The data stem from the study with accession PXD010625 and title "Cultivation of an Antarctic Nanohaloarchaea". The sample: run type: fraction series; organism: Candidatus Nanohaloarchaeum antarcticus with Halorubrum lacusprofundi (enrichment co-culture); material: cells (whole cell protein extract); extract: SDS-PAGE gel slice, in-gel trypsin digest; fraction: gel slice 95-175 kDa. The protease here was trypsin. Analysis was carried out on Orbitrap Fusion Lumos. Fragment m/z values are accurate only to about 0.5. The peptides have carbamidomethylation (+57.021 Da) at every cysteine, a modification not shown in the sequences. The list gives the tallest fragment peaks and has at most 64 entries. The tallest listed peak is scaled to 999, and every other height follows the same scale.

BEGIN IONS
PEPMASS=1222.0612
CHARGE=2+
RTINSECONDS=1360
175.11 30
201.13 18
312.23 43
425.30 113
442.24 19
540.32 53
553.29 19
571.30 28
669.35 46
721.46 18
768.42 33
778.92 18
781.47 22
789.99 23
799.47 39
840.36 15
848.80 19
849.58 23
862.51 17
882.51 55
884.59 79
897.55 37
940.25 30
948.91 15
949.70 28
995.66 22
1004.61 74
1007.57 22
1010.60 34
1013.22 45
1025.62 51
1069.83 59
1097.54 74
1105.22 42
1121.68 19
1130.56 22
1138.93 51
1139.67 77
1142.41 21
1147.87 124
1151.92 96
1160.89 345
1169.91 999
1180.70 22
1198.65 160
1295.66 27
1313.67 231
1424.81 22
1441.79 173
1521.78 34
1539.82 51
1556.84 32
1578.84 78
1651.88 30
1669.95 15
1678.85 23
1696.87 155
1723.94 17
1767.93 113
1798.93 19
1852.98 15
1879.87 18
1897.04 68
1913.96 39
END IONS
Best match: unidentified